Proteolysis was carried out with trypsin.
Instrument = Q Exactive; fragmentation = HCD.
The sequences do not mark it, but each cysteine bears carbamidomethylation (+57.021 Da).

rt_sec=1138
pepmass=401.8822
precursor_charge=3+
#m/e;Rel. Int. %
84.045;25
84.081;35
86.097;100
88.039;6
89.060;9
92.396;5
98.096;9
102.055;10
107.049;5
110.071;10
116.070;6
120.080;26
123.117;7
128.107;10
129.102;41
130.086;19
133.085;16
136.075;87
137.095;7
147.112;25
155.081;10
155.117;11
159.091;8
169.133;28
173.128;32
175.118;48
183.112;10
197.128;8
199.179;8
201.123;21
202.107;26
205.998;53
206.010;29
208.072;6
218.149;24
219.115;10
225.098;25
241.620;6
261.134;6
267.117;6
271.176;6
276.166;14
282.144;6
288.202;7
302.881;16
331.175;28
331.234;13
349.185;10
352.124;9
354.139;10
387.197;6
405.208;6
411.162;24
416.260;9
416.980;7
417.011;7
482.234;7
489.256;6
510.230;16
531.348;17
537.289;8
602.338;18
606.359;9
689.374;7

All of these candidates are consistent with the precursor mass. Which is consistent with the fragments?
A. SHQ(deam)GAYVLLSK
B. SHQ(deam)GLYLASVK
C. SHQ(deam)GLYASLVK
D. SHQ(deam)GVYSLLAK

D - SHQ(deam)GVYSLLAK. The number of matched b and y ions is 4 for A, 4 for B, 4 for C and 8 for D.

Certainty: 0.99
Fragment ions:
- 147.112: y1
- 218.149: y2
- 331.234: y3
- 531.348: y5
- 225.098: b2
- 354.139: b3
- 411.162: b4
- 510.230: b5
- 129.102: y1-H2O
- 130.086: y1-NH3
- 201.123: y2-NH3
- 482.234: a5
- 84.081: K-NH3 immonium
- 86.097: L/I immonium
- 110.071: H immonium
- 136.075: Y immonium